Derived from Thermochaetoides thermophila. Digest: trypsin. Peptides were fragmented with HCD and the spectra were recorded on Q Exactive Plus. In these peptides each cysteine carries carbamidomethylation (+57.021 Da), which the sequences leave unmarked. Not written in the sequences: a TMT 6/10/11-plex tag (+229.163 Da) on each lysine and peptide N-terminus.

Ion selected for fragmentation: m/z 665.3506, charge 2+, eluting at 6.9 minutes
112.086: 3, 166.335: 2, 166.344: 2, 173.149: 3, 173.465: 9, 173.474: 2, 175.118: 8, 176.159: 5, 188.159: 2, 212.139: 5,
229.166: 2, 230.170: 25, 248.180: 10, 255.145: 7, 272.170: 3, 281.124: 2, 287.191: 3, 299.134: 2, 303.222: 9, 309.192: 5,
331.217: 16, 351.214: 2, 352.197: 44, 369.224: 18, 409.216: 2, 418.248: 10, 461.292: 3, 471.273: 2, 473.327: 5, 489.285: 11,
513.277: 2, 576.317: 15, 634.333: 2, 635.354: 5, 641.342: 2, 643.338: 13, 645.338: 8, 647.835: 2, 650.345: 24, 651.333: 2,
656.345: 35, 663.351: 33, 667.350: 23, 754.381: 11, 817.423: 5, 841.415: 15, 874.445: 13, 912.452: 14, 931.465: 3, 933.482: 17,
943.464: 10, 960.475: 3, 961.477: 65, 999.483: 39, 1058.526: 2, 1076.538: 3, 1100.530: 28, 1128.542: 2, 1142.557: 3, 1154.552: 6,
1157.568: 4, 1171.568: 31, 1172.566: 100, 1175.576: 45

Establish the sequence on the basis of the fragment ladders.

The precursor m/z of 665.3506 at charge 2+ translates to a neutral mass of 1328.687 Da.

y series, read from the C-terminus, starting from water plus a proton (19.018):
y1 175.118: +156.100 = R
y2 272.170: +97.052 = P
y3 369.224: +97.054 = P
y5 513.277: +144.053 = a gap that fits G + S (order open)
y7 667.350: +154.073 = a gap that fits G + P (order open)
y8 754.381: +87.031 = S
y9 841.415: +87.034 = S
y10 912.452: +71.037 = A
y11 999.483: +87.031 = S
Remainder from the last y ion to MH+: 330.21 = T with the terminal +229.16

The b ladder begins at 1.007 (a proton) and is read from the N-terminus:
b1 331.217: +330.210 = T with the terminal +229.16
b2 418.248: +87.031 = S
b3 489.285: +71.037 = A
b4 576.317: +87.032 = S
b5 663.351: +87.034 = S
b7 817.423: +154.072 = a gap that fits G + P (order open)
b8 874.445: +57.022 = G
b9 961.477: +87.032 = S
b10 1058.526: +97.049 = P
MH+ minus water minus the last b ion: 253.16 = a gap that fits P + R (order open)

So far the sequence reads TSASS{154.072}GSPPR, with masses in place of the unread parts.

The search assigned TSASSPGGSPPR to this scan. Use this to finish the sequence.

154.072 Da is PG, whose residues add up to 154.074.
Its calculated mass is 1328.689 Da, and the precursor gives 1328.687.

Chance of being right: 99%
Assignments:
961.477: b9+
352.197: y3-NH3+
999.483: y11+
656.345: precursor-H2O++
663.351: b5+
230.170: intact tag
667.350: y7+
369.224: y3+
933.482: a9+
331.217: b1+
576.317: b4+
841.415: y9+
912.452: y10+
874.445: b8+
489.285: b3+
754.381: y8+
943.464: b9-H2O+
418.248: b2+
303.222: a1+
175.118: y1+
645.338: b5-H2O+
255.145: y2-NH3+
635.354: a5+
817.423: b7+
461.292: a3+
112.086: imm. R-NH3
272.170: y2+
299.134: SPGG internal
513.277: y5+
471.273: b3-H2O+
351.214: y3-H2O+
1058.526: b10+